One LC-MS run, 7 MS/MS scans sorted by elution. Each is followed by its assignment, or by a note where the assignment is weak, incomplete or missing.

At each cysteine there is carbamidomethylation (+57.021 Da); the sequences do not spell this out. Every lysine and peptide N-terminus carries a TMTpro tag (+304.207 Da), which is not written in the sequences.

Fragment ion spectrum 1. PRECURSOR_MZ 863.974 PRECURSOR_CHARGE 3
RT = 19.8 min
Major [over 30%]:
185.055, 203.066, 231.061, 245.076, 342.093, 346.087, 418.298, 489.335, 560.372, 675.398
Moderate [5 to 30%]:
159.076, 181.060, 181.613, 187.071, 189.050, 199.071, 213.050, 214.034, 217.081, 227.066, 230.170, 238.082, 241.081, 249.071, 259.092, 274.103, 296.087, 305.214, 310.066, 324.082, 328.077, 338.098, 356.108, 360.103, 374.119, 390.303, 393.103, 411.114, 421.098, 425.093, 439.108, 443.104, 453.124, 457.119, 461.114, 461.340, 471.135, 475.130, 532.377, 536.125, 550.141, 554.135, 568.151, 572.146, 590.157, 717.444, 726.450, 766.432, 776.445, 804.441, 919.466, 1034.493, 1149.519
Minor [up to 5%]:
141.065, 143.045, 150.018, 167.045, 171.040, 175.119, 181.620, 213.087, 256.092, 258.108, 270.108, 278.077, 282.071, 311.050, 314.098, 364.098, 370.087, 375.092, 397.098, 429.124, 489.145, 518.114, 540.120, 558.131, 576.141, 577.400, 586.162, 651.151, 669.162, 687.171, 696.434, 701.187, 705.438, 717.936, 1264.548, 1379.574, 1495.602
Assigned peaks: 489.335 (b2), 675.398 (b4), 231.061 (y2-18), 418.298 (b1), 560.372 (b3), 245.076 (internal DE), 346.087 (y3-18), 342.093 (internal DED-18), 360.103 (internal DED), 217.081 (internal DE-28), 804.441 (b5), 249.071 (y2), 227.066 (internal DE-18), 390.303 (a1), 475.130 (y4-18), 919.466 (b6), 305.214 (cleaved tag), 241.081 (internal EE-18), 461.114 (internal DDDD), 1034.493 (b7), 356.108 (internal DEE-18), 532.377 (a3), 590.157 (y5-18), 1149.519 (b8), 259.092 (internal EE), 461.340 (a2), 187.071 (internal AD), 374.119 (internal DEE), 159.076 (internal AD-28), 776.445 (a5), 489.145 (internal DDEE), 364.098 (y3), 1264.548 (b9), 258.108 (internal AAD), 1379.574 (b10)
Proposed sequence: LAADEDDDDDDEEDDDEDDD - 99%
PTMs: only the fixed ones
Explained intensity: 64%
Cleavages seen: 12 of 19
Protein match: Nucleophosmin (NPM1, P06748)
Protein positions: 158-177
Species: Homo sapiens

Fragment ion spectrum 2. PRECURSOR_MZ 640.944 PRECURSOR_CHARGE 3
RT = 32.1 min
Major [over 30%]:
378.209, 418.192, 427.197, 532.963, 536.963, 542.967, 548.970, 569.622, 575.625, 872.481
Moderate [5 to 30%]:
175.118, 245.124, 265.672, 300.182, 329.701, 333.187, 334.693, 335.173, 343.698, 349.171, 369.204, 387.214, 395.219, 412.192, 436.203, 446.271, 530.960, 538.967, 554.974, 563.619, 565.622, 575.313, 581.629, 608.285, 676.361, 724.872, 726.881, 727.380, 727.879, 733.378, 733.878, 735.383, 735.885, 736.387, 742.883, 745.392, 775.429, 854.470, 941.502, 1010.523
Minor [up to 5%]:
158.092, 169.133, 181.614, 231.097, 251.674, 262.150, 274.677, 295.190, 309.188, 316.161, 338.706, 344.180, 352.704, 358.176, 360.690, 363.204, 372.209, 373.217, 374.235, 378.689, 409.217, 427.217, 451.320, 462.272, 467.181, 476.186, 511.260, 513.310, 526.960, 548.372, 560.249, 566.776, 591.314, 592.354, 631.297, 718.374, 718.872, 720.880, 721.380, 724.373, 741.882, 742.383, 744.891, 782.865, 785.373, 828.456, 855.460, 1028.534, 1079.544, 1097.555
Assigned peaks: 872.481 (y8), 676.361 (y6), 446.271 (y4), 349.171 (b3-98(2+)), 265.672 (b2-98(2+)), 175.118 (y1), 941.502 (y9-98), 608.285 (precursor-98(3+)), 575.313 (y5), 854.470 (y8-18), 775.429 (y7), 245.124 (y2-17), 333.187 (y3), 1028.534 (y10-98), 427.217 (internal PVTE), 262.150 (y2), 316.161 (y3-17), 158.092 (y1-17), 476.186 (b5-98(2+)), 344.180 (internal TEL), 855.460 (y8-17)
Proposed sequence: S[Phospho]RS[Phospho]SS[Phospho]PVTELASR - 85% or S[Phospho]RSS[Phospho]S[Phospho]PVTELASR - 10%
The site of the modification is ambiguous.
PTMs: phosphorylation on S1, phosphorylation on S3 and phosphorylation on S5
Explained intensity: 23%
Cleavages seen: 8 of 12
Protein match: Serine/arginine repetitive matrix protein 2 (SRRM2, Q9UQ35)
Protein positions: 1099-1111
Species: Homo sapiens

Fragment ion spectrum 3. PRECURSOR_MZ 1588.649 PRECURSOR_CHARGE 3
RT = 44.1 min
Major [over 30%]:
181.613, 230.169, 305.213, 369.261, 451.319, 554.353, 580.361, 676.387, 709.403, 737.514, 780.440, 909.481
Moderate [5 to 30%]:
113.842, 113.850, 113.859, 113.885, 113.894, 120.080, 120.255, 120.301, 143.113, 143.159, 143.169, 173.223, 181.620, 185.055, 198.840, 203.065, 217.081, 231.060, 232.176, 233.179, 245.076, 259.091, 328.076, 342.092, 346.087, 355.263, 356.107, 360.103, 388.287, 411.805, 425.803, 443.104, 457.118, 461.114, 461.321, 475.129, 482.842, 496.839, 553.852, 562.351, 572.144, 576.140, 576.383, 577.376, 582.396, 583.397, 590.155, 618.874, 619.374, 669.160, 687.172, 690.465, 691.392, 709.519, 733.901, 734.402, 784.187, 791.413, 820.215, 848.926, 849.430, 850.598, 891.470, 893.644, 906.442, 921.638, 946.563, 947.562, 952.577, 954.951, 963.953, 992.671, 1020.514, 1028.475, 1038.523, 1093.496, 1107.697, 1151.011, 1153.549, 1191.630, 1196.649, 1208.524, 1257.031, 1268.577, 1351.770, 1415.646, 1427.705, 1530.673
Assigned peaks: 451.319 (y1), 780.440 (y4), 580.361 (y2), 554.353 (b5(2+)), 737.514 (b1), 709.403 (y3), 305.213 (cleaved tag), 909.481 (y5), 369.261 (b1(2+)), 676.387 (b7(2+)), 850.598 (b2), 1038.523 (y6), 963.953 (b12(2+)), 791.413 (b9(2+)), 346.087 (internal DDD), 231.060 (internal DD), 1107.697 (b5), 1153.549 (y7), 461.321 (b3(2+)), 496.839 (b4(2+)), 734.402 (b8(2+) 13C), 425.803 (b2(2+)), 733.901 (b8(2+)), 849.430 (b10(2+) 13C), 921.638 (b3), 1268.577 (y8), 245.076 (internal DE), 906.442 (b11(2+)), 848.926 (b10(2+)), 691.392 (y3-18), 709.519 (a1), 562.351 (y2-18), 461.114 (internal DDDD), 342.092 (internal DED-18), 475.129 (internal DEDD), 360.103 (internal DED), 1351.770 (b7), 992.671 (b4), 1020.514 (y6-18), 954.951 (b12-18(2+)), 1415.646 (y9), 1028.475 (b13(2+)), 120.080 (F immonium), 203.065 (internal DD-28), 1530.673 (y10), 893.644 (a3), 891.470 (y5-18), 619.374 (b6(2+) 13C), 217.081 (internal DE-28), 1257.031 (b17-17(2+)), 618.874 (b6(2+)), 259.091 (internal EE)
Proposed sequence: KLAADEDDDDDDEEDDDEDDDDDDFDDEEAEEK - 99%
PTMs: only the fixed ones
Explained intensity: 71%
Cleavages seen: 23 of 32
Protein match: Nucleophosmin (NPM1, P06748)
Protein positions: 157-189
Species: Homo sapiens

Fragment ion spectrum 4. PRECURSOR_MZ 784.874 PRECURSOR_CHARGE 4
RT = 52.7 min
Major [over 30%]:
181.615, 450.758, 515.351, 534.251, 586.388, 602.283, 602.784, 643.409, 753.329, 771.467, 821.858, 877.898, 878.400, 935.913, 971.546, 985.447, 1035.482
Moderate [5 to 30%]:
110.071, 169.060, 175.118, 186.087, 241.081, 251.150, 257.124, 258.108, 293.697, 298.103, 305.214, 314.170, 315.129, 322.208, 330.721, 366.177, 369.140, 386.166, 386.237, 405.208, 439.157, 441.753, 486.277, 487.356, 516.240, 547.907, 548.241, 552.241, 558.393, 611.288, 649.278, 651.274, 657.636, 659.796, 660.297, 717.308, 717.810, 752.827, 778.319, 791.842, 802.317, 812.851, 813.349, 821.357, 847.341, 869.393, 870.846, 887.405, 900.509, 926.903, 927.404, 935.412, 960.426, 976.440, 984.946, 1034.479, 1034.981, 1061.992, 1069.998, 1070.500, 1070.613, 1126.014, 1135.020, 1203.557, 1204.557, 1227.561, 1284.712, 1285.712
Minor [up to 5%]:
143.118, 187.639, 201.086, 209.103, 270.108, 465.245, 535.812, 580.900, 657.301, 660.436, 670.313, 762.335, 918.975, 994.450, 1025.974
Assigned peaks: 586.388 (b3), 515.351 (b2), 878.400 (y15-98(2+) 13C), 935.913 (y16-98(2+) 13C), 602.784 (y10-98(2+) 13C), 821.858 (y14-98(2+) 13C), 602.283 (y10-98(2+)), 753.329 (y13-98(2+) 13C), 643.409 (b4), 771.467 (b5), 971.546 (b7), 534.251 (y4), 877.898 (y15-98(2+)), 186.087 (internal GQ), 175.118 (y1), 752.827 (y13-98(2+)), 821.357 (y14-98(2+)), 935.412 (y16-98(2+)), 900.509 (b6), 110.071 (H immonium), 660.297 (y11-98(2+) 13C), 405.208 (y3), 305.214 (cleaved tag), 984.946 (y17-98(2+)), 487.356 (a2), 315.129 (internal GQE), 659.796 (y11-98(2+)), 1070.613 (b8), 257.124 (internal AGQ), 258.108 (internal QE), 649.278 (y5), 1204.557 (y10-98 13C), 1285.712 (b10 13C), 1203.557 (y10-98), 778.319 (y6), 251.150 (internal LH), 1069.998 (y19-98(2+)), 960.426 (y8-98), 439.157 (internal HADD), 516.240 (y4-18), 847.341 (y7-98), 366.177 (internal DLH), 558.393 (a3), 1034.479 (y18-98(2+)), 1284.712 (b10), 386.166 (internal AGQE), 717.308 (y12-98(2+)), 651.274 (y10(2+)), 314.170 (internal VVD), 201.086 (internal EA), 465.245 (internal VDLH), 209.103 (internal HA)
Proposed sequence: PLAGQEAVVDLHADDSRIS[Phospho]EDETER - 85% or PLAGQEAVVDLHADDS[Phospho]RISEDETER - 15%
The site of the modification is ambiguous.
PTMs: phosphorylation on S19
Explained intensity: 66%
Cleavages seen: 14 of 24
Protein match: Apoptotic chromatin condensation inducer in the nucleus (ACIN1, Q9UKV3)
Protein positions: 880-904
Species: Homo sapiens

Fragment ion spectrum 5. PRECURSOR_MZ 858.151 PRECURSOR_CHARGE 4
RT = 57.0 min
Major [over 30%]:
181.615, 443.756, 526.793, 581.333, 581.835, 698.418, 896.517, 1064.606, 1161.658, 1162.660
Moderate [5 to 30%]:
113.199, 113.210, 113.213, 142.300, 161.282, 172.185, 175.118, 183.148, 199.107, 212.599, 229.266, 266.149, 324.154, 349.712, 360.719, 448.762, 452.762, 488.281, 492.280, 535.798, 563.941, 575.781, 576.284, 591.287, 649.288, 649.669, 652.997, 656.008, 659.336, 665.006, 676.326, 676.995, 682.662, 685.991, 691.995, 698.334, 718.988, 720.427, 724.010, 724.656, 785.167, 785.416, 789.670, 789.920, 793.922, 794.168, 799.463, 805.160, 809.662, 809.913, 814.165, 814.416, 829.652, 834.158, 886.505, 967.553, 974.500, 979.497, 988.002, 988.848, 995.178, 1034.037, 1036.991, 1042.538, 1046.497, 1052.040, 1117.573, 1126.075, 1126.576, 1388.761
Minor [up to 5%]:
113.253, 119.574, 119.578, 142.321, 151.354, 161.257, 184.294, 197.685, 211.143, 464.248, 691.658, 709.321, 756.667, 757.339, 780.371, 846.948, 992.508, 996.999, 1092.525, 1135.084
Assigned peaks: 443.756 (b6-98(2+)), 1162.660 (y11 13C), 1161.658 (y11), 581.835 (y11(2+) 13C), 896.517 (y8), 581.333 (y11(2+)), 1064.606 (y10), 698.418 (y6), 360.719 (b4(2+)), 576.284 (b8-98(2+) 13C), 575.781 (b8-98(2+)), 266.149 (internal PPA), 175.118 (y1), 967.553 (y9), 488.281 (y4), 349.712 (y6(2+)), 1042.538 (y20-98(2+)), 886.505 (b6-98), 799.463 (y7), 324.154 (internal PEP), 448.762 (y8(2+)), 720.427 (b4), 492.280 (b7-98(2+)), 464.248 (internal PPAPT)
Proposed sequence: SATRPS[Phospho]PS[Phospho]PERSS[Phospho]TGPEPPAPTPLLAER - 35% or SATRPS[Phospho]PS[Phospho]PERS[Phospho]STGPEPPAPTPLLAER - 30% or SATRPS[Phospho]PS[Phospho]PERSST[Phospho]GPEPPAPTPLLAER - 20%
The site of the modification is ambiguous.
Protein match: Serine/arginine repetitive matrix protein 2 (SRRM2, Q9UQ35)
Protein positions: 346-373
Species: Homo sapiens

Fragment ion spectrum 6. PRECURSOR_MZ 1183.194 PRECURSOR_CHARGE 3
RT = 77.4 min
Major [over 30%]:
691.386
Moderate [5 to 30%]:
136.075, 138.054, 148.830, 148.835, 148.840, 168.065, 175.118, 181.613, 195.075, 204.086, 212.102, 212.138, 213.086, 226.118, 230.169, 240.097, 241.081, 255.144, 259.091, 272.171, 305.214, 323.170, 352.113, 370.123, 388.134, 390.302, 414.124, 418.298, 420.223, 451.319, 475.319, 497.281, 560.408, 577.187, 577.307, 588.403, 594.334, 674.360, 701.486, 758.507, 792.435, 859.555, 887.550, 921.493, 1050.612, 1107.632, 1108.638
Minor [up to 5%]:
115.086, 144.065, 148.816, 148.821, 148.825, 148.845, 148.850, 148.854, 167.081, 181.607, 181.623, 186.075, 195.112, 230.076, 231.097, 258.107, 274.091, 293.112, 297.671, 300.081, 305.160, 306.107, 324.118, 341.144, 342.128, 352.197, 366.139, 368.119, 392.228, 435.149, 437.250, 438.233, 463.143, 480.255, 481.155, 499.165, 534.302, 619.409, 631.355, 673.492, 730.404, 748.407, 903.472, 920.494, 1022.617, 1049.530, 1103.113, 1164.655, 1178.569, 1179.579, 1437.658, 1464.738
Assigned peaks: 691.386 (y6), 272.171 (y2), 241.081 (internal EE-18), 588.403 (b3), 887.550 (b6), 594.334 (y5), 418.298 (b1), 701.486 (b4), 475.319 (b2), 259.091 (internal EE), 136.075 (Y immonium), 255.144 (y2-17), 497.281 (y4), 323.170 (internal PPQ), 577.307 (y5-17), 560.408 (a3), 758.507 (b5), 674.360 (y6-17), 305.214 (cleaved tag), 420.223 (internal PPPQ), 175.118 (y1), 390.302 (a1), 792.435 (y7), 1050.612 (b7), 370.123 (internal EEE-18), 226.118 (internal PQ), 388.134 (internal EEE), 859.555 (a6), 1108.638 (b8 13C), 1107.632 (b8), 240.097 (internal EQ-18), 231.097 (internal EE-28), 1049.530 (y9), 920.494 (y8), 293.112 (internal EY), 480.255 (y4-17), 1022.617 (a7), 673.492 (a4), 297.671 (y5(2+)), 195.112 (internal PP), 1179.579 (y10 13C), 230.076 (internal GGD), 1178.569 (y10), 903.472 (y8-17), 1164.655 (b9), 258.107 (internal EQ)
Proposed sequence: IGLLGEYGGDS[Phospho]DYEEEEEEEQTPPPQPR - 70% or IGLLGEYGGDSDY[Phospho]EEEEEEEQTPPPQPR - 30%
The site of the modification is ambiguous.
Protein match: RNA-binding protein 6 (RBM6, P78332)
Protein positions: 902-929
Species: Homo sapiens

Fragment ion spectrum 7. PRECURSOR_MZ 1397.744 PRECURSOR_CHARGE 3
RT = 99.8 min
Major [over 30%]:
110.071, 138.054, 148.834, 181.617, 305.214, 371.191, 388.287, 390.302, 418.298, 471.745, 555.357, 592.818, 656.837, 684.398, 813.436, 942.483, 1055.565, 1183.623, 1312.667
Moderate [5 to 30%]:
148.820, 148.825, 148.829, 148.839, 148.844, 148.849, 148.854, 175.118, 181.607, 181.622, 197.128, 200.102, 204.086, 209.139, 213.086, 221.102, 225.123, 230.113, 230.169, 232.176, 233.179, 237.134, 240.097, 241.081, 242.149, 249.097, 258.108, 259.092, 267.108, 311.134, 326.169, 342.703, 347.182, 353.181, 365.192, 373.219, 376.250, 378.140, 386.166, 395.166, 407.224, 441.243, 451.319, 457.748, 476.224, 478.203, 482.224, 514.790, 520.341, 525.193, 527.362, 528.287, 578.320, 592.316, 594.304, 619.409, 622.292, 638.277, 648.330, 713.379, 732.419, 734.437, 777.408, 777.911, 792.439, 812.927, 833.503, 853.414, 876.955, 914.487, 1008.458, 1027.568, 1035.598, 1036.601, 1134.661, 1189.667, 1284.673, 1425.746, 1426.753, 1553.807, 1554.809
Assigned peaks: 305.214 (cleaved tag), 418.298 (b1), 942.483 (b5), 656.837 (b8(2+)), 813.436 (b4), 471.745 (b5(2+)), 110.071 (H immonium), 555.357 (b2), 1055.565 (b6), 390.302 (a1), 684.398 (b3), 1312.667 (b8), 371.191 (internal EIQ), 1183.623 (b7), 592.818 (b7(2+) 13C), 592.316 (b7(2+)), 242.149 (internal IQ), 520.341 (internal SK), 213.086 (internal PD), 528.287 (b6(2+)), 713.379 (b9(2+)), 527.362 (a2), 407.224 (b4(2+)), 237.134 (internal HV), 1426.753 (b9 13C), 777.911 (b10(2+) 13C), 777.408 (b10(2+)), 249.097 (internal HE-18), 1425.746 (b9), 209.139 (internal HV-28), 812.927 (b11(2+)), 241.081 (internal EE-18), 365.192 (internal QHV), 326.169 (internal PDL), 258.108 (internal QE), 386.166 (internal QEQ), 525.193 (internal HEEE), 914.487 (a5), 1036.601 (y7 13C), 1035.598 (y7), 353.181 (internal EIQ-18), 619.409 (internal VSK), 200.102 (internal QA), 732.419 (internal SKPD), 267.108 (internal HE), 1134.661 (y8), 441.243 (internal LQAQ), 1554.809 (b10 13C), 395.166 (internal EQH), 648.330 (b8-17(2+)), 342.703 (b3(2+)), 259.092 (internal EE), 1553.807 (b10), 1027.568 (a6), 240.097 (internal QE-18), 876.955 (b12(2+)), 1284.673 (a8), 734.437 (internal DVSK), 230.113 (internal QE-28)
Proposed sequence: LHEEEIQELQAQIQEQHVQIDVDVSKPDLTA - 90%
PTMs: only the fixed ones
Explained intensity: 70%
Cleavages seen: 14 of 30
Protein match: Vimentin (VIM, P08670)
Protein positions: 237-267
Species: Homo sapiens

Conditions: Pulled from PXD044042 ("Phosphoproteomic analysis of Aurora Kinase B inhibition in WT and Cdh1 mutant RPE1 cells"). Organism: Homo sapiens. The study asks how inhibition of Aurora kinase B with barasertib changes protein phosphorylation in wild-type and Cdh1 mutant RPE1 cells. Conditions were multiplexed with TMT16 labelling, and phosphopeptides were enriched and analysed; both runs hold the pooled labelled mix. Urea lysis, reduction/alkylation, LysC/trypsin digestion, TMT16 labelling, pooling, Fe-NTA phosphopeptide enrichment, StageTip desalting; hrMS2 on Orbitrap Eclipse (flow-through fractionated by basic reverse phase for RTS-SPS-MS3). Recorded for this sample: strain: RPE1; material: cells; tmt mix: wild type and Cdh1 mutant, barasertib and untreated. enzyme=trypsin. Fragmentation by HCD; spectra measured on Orbitrap Eclipse.